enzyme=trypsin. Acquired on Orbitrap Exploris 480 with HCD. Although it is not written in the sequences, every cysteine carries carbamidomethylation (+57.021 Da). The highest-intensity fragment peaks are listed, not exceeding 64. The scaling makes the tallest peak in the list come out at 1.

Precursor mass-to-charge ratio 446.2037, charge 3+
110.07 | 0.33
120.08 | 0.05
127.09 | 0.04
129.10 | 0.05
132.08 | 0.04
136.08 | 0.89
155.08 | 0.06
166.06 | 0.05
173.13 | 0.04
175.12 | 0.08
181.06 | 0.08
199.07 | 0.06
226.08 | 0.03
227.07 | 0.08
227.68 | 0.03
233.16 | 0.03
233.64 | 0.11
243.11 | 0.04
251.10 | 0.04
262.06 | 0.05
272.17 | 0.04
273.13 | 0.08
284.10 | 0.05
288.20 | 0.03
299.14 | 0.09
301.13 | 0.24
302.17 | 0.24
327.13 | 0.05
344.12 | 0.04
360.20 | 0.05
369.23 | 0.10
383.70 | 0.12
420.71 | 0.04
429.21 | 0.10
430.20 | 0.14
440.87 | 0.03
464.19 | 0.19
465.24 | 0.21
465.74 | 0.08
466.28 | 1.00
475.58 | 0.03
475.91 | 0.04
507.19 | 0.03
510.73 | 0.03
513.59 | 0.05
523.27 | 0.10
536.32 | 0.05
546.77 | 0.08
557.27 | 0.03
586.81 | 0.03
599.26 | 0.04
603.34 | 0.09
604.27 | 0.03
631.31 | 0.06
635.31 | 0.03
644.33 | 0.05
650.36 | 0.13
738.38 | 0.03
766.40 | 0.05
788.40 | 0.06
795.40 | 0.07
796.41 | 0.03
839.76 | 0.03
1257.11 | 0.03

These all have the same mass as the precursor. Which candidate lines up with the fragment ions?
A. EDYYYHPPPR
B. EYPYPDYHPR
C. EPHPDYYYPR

EDYYYHPPPR, option A.

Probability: 99%
Peak assignments:
ion	m/z
y1+	175.12
y2+	272.17
y3+	369.23
y4+	466.28
y4++	233.64
y5+	603.34
y5++	302.17
y6+	766.40
y6++	383.70
y7++	465.24
y8++	546.77
b2-H2O+	227.07
YH-CO internal	273.13
YY-CO internal	299.14
YH internal	301.13
YY internal	327.13
YYH internal	464.19
immonium H	110.07
immonium Y	136.08